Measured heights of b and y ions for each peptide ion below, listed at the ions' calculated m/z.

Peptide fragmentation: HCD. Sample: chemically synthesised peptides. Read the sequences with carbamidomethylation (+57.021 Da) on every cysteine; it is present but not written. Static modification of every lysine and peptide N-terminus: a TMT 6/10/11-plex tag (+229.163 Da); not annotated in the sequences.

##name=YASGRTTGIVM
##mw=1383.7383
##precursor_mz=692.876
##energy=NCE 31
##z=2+
       M/Z     height        ion
   150.058        110         y1
   249.127        270         y2
   382.716        110      b5 2+
   393.234        270         b1
   419.232         50         y4
   433.240         80      b6 2+
   464.271        130         b2
   483.764         50      b7 2+
   512.275        150      b8 2+
   551.303         50         b3
   568.817        579      b9 2+
   608.324         30         b4
   618.351        999     b10 2+
   621.328         20         y6
   777.429         10         y7
   834.450         30         y8
   921.482         90         y9
   992.519        210        y10
  1136.626         60         b9
  1235.695         10        b10
//

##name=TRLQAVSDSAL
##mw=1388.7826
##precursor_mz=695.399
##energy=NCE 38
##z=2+
       M/Z     height        ion
   132.102         80         y1
   203.139         70         y2
   400.253         70      b5 2+
   449.787         80      b6 2+
   487.319         20         b2
   493.303         70      b7 2+
   550.817        999      b8 2+
   594.333        310      b9 2+
   600.403         20         b3
   629.851        100     b10 2+
   728.462         20         b4
   799.499         40         b5
   898.567         30         b6
   985.599         10         b7
  1100.626         90         b8
  1187.658         30         b9
  1258.695         10        b10
//

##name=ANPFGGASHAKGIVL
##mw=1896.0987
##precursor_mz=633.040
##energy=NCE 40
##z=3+
       M/Z     height        ion
   132.102         20         y1
   231.170        100         y2
   301.207        160         b1
   415.250        999         b2
   483.819         40      y7 2+
   512.303         80         b3
   534.775        160      b9 2+
   570.293        120     b10 2+
   659.371        140         b4
   693.409         10     y12 2+
   716.393         80         b5
   741.935         30     y13 2+
   758.534        130         y5
   773.414        300         b6
   777.433         20     b12 2+
   829.571        170         y6
   844.451        230         b7
   931.484        310         b8
   966.630         30         y7
  1053.662         20         y8
  1068.542         10         b9
  1238.742         20        y11
//